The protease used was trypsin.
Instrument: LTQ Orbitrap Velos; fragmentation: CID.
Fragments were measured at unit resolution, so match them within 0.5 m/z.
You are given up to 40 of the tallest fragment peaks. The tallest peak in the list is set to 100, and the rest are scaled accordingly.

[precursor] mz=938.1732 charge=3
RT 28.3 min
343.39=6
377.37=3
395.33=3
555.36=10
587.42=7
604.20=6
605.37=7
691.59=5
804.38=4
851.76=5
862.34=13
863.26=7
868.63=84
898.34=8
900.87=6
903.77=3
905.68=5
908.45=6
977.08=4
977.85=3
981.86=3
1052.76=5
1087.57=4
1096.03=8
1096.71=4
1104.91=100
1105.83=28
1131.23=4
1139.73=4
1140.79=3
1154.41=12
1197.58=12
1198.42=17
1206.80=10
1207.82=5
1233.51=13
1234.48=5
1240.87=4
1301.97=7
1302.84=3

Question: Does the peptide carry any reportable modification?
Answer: Modified: yes (a heavy SILAC label on K23 and a heavy SILAC label on R28).

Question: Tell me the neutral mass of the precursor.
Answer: Evaluating 3 × (m/z − 1.00728) gives 2811.498 Da.

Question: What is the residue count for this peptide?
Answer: 28 residues.

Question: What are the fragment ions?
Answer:
- 1104.91: y22++
- 862.34: y26-H2O+++
- 1233.51: y25++
- 1197.58: y24++
- 1154.41: y23++
- 555.36: y5
- 898.34: y17++
- 1301.97: y26++
- 587.42: b6-H2O
- 605.37: b6
- 343.39: y3
- 1052.76: y9
- 905.68: y8
- 691.59: y6
- 1240.87: y11
- 977.08: y19++
- 1139.73: y10
- 395.33: b8++
- 1140.79: y10 M+1

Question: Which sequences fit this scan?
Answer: LPHASVPSAASPLSSGLTSFTLK[Label:13C(6)15N(2)]PDGTR[Label:13C(6)15N(4)] [99%]

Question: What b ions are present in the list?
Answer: b6 and b8.